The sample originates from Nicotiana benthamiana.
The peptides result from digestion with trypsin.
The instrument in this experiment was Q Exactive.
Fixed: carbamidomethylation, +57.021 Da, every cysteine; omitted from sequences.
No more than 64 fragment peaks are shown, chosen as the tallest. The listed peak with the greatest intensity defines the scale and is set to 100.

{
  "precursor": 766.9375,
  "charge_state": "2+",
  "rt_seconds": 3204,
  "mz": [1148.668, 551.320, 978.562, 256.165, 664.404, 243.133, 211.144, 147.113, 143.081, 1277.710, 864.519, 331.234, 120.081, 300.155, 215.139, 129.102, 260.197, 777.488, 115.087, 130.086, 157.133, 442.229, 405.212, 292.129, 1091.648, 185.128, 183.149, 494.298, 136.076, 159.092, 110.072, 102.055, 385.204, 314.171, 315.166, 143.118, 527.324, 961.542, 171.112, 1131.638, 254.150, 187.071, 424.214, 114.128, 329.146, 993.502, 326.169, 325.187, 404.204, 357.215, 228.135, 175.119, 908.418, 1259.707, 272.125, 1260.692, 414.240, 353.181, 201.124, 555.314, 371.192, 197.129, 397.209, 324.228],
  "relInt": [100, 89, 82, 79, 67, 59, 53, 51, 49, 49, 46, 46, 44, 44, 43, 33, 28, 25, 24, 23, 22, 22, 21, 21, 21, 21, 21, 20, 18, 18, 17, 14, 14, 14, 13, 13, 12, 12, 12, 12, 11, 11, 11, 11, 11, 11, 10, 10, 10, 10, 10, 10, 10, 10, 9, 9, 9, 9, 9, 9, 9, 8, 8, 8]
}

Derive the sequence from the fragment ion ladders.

The precursor ion (m/z 766.9375, charge 2+) has a neutral mass of 1531.860 Da.

y ladder (C-terminus first), start = water + proton (19.018):
y1 147.113: +128.095 = K
y2 260.197: +113.084 = L/I
y3 331.234: +71.037 = A
y4 494.298: +163.064 = Y
y5 551.320: +57.022 = G
y6 664.404: +113.084 = L/I
y7 777.488: +113.084 = L/I
y8 864.519: +87.031 = S
y9 978.562: +114.043 = N
y10 1091.648: +113.086 = L/I
y11 1148.668: +57.020 = G
y12 1277.710: +129.042 = E
Intact peptide (MH+) less the final y ion: 255.16 = maybe R + V; order not shown

b series, read from the N-terminus, beginning at a proton (1.007):
b2 143.081: +142.074 = tentatively A + A
b3 256.165: +113.084 = L/I
b4 385.204: +129.039 = E
b5 442.229: +57.025 = G
b6 555.314: +113.085 = L/I

Reading, N- to C-terminus: <142.074>LEGLNSLLGYALK (unresolved stretches are given as masses). L stands for leucine or isoleucine, which have the same mass.

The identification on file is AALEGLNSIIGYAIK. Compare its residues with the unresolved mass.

AA weighs 142.074, for the gap of 142.074.
Peptide mass: 1531.861 Da (calculated).

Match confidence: confident
Fragment ions:
102.055: Imm-E
115.087: a2
129.102: y1-H2O
130.086: y1-NH3
136.076: Imm-Y
143.081: b2
143.118: int. GL-CO
147.113: y1
157.133: int. AL-CO
171.112: int. GL
185.128: int. AL
187.071: int. EG
201.124: int. SI
215.139: int. LE-CO
228.135: int. LN
243.133: int. LE
256.165: b3
260.197: y2
292.129: int. GYA
300.155: int. LEG
314.171: int. ALE
315.166: int. LNS
331.234: y3
357.215: a4
371.192: int. ALEG
385.204: b4
405.212: int. IGYA
442.229: b5
494.298: y4
551.320: y5
555.314: b6
664.404: y6
777.488: y7
864.519: y8
961.542: y9-NH3
978.562: y9
1091.648: y10
1131.638: y11-NH3
1148.668: y11
1259.707: y12-H2O
1260.692: y12-NH3
1277.710: y12